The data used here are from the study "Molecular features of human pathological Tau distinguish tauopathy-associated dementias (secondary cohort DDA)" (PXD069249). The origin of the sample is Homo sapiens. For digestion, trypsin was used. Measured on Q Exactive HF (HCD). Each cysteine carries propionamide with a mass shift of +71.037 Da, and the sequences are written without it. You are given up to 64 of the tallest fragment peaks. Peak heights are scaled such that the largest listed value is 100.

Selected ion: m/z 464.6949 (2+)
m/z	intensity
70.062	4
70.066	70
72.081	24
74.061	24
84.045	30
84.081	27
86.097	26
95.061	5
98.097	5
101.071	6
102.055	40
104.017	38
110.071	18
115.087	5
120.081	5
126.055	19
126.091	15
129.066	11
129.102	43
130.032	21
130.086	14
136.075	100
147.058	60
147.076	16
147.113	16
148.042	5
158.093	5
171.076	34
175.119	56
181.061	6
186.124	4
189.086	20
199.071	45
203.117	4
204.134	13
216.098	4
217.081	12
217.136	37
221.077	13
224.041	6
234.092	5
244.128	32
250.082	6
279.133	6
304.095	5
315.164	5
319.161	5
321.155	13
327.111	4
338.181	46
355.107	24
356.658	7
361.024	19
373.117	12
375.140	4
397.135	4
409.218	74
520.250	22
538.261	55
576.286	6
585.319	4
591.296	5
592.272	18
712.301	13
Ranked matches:
#1 ESCEAYR [high]
Intensity explained: 42%
Cleavages seen: 5 of 6
Organism: Homo sapiens
Measured neutral mass: 927.375 Da
Peak annotations: 84.05 -> immonium E-H2O, 102.06 -> a1, 136.08 -> immonium Y, 158.09 -> y1-NH3, 175.12 -> y1, 189.09 -> a2, 199.07 -> b2-H2O, 217.08 -> b2, 321.16 -> y2-NH3, 338.18 -> y2, 356.66 -> y5^2, 373.12 -> b3-H2O, 409.22 -> y3, 520.25 -> y4-H2O, 538.26 -> y4, 712.30 -> y5